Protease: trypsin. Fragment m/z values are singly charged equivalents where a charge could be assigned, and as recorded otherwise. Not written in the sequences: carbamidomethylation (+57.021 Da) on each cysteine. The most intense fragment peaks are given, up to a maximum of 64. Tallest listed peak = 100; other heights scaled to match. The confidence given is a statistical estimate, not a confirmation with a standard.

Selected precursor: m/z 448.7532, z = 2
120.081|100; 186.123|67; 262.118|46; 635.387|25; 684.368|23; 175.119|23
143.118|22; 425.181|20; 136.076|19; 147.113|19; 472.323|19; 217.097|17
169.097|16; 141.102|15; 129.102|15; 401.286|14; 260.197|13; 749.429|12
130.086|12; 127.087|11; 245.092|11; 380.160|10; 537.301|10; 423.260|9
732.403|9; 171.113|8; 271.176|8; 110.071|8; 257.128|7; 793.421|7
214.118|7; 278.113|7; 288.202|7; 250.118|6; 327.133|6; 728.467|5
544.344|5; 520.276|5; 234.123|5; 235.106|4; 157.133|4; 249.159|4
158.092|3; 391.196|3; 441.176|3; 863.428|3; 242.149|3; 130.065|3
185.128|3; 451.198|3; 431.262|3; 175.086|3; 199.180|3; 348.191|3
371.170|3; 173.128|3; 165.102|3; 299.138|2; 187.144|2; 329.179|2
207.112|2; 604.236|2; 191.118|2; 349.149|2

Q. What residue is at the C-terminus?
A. Residue: arginine (R).

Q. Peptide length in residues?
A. 7 amino acid residues.

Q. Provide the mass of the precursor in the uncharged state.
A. With 1.00728 as the proton mass, (m/z − 1.00728) × 2 = 895.492 Da.

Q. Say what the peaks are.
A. 175.119 = y1+ | 288.202 = y2+ | 401.286 = y3+ | 472.323 = y4+ | 635.387 = y5+ | 749.429 = y6+ | 262.118 = b2+ | 425.181 = b3+ | 158.092 = y1-NH3+ | 271.176 = y2-NH3+ | 732.403 = y6-NH3+ | 245.092 = b2-NH3+ | 234.123 = a2+ | 157.133 = int. AI-CO | 185.128 = int. AI | 207.112 = int. YA-CO | 235.106 = int. YA | 250.118 = int. NY-CO | 278.113 = int. NY | 348.191 = int. YAI | 349.149 = int. NYA | 120.081 = imm(F) | 136.076 = imm(Y)

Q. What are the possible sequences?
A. FNYAILR
Probability correct: 0.99

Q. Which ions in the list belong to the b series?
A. b2 and b3.

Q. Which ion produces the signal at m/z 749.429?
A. m/z 749.429 represents y6+, namely the last 6 residues (NYAILR), charge 1+.

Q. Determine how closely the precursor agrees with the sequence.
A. The calculated value is m/z 448.7531, and the resulting error is +0.3 ppm.